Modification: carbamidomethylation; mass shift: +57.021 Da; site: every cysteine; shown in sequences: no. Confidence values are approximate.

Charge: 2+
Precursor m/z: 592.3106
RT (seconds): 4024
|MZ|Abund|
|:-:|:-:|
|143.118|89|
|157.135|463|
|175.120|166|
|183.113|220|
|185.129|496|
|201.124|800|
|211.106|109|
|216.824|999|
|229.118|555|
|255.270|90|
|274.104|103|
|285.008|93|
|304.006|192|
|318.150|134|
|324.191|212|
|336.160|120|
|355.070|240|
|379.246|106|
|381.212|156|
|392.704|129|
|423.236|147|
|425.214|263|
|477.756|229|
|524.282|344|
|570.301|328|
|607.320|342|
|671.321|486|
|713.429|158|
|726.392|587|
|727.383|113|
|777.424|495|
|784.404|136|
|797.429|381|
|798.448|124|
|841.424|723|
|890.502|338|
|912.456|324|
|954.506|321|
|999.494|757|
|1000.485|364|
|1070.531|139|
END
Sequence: LASDAGVFFTR
Est. probability: 99%
Formula: C54H82N14O16
Calculated monoisotopic mass: 1182.6033 Da
Share of listed intensity explained: 31%
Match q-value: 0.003
From protein: Endophilin-B2b isoform X1 (sh3glb2b, A0A8M9Q303)
Observed mass: 1182.607 Da
Residues whose order the peaks leave open: G6-V7, F9-T10
Identified fragments: 157.135: a2, 175.120: y1, 185.129: b2, 274.104: int(ASD), 423.236: y3, 570.301: y4, 726.392: y6, 797.429: y7, 912.456: y8, 999.494: y9, 1070.531: y10
Probable co-eluting peptide: EVLGIM[Oxidation]VSYR, 2+, precursor 591.81. Ions: 229.118: b2, 425.214: y3, 524.282: y4, 671.321: y5, 784.404: y6, 841.424: y7, 954.506: y8

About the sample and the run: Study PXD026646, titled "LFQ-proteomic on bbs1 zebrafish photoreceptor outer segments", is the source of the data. organism=Danio rerio. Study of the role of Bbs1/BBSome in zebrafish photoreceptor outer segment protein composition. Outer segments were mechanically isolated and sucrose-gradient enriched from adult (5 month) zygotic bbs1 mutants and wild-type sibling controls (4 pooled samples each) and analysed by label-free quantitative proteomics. Recorded for this sample: material: photoreceptor outer segments (retina); genotype: bbs1 knockout; time: adult, 5 months; extract: sucrose gradient enriched outer segments. Protein digestion was performed with trypsin. The instrument in this experiment was Q Exactive HF; ions were fragmented by HCD.